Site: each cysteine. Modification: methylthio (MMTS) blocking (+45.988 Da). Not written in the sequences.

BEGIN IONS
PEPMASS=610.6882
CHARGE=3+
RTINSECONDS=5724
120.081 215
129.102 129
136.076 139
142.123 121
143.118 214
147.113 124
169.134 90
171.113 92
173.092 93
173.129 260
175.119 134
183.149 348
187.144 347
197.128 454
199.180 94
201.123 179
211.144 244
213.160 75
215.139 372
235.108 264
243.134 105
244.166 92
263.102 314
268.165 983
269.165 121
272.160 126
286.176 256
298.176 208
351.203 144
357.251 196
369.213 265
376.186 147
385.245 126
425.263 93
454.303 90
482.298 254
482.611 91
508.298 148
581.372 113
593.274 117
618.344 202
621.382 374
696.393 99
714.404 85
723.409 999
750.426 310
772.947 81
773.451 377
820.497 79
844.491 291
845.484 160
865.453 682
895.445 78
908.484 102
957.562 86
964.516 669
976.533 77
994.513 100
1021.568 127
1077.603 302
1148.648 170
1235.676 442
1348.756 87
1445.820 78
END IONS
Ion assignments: 143.118: internal AV-CO | 171.113: internal AV | 173.092: internal TA | 173.129: internal LS-CO | 175.119: y1 | 183.149: internal PL-CO | 187.144: a2 | 197.128: b2-H2O | 201.123: internal LS | 211.144: internal PL | 213.160: internal LV | 215.139: b2 | 268.165: b3-H2O | 272.160: internal TAV | 286.176: b3 | 298.176: internal PLS | 357.251: a4 | 369.213: internal TAVP | 385.245: b4 | 425.263: y3 | 454.303: a5 | 482.298: b5 | 618.344: y11^2 | 621.382: y5 | 714.404: y13-H2O^2 | 723.409: y13^2 | 750.426: y6 | 772.947: y14^2 | 865.453: y7 | 964.516: y8 | 1077.603: y9 | 1148.648: y10 | 1235.676: y11 | 1348.756: y12 | 1445.820: y13
Hits:
- LTAVPLSALVDEPVHIR, probability 99%
Mods: none; Elemental formula: C83H140N22O24; Bond coverage: 13 of 16; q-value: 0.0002; Protein's organism: Rattus norvegicus; Neutral mass: 1829.043 Da

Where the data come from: Sample from Rattus norvegicus. Conditions of this sample: strain: BXH6 recombinant inbred; material: liver; genotype: wild type. Enzyme: trypsin. Spectra from Orbitrap Exploris 480, fragmentation method HCD.